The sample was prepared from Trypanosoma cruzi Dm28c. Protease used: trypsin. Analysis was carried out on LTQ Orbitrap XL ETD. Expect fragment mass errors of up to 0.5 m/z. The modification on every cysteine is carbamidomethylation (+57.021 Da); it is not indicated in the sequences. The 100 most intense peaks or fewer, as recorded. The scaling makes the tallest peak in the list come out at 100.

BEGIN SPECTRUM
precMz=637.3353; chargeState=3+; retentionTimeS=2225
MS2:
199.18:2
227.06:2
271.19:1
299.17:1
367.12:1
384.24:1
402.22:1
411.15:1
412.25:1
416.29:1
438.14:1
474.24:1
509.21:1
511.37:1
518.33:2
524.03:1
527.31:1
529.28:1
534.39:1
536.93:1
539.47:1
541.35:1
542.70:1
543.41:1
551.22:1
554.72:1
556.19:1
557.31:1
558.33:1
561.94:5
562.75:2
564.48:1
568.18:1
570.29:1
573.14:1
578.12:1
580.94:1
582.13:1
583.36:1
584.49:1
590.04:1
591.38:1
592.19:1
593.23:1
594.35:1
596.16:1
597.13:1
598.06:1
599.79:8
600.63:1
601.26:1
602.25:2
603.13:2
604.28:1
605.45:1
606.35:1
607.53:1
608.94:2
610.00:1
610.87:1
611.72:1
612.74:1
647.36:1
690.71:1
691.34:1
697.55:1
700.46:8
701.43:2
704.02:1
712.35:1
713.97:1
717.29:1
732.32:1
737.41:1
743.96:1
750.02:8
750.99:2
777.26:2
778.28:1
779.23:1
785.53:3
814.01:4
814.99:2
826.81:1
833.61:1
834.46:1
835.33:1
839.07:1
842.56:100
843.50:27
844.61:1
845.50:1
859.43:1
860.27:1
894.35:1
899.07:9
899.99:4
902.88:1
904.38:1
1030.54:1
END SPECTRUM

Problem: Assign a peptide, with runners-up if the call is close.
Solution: ILGGAVMAIHGDKEQSQR [99%]

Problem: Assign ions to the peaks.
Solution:
561.94 → y16(3+)
599.79 → y10(2+) or y17(3+)
700.46 → y12(2+)
750.02 → y13(2+)
785.53 → y14(2+)
814.01 → y15(2+)
842.56 → y16(2+)
899.07 → y17(2+)

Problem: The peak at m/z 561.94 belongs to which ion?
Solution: The peak at m/z 561.94 is the ion y16(3+), which here means the last 16 residues (GGAVMAIHGDKEQSQR), charge 3+.

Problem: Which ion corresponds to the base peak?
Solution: The m/z 842.56 peak is y16(2+), meaning the last 16 residues (GGAVMAIHGDKEQSQR), charge 2+.

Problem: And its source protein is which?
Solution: Probable eukaryotic initiation factor 4A (TCDM_08197, V5AST3), residues 338 to 355.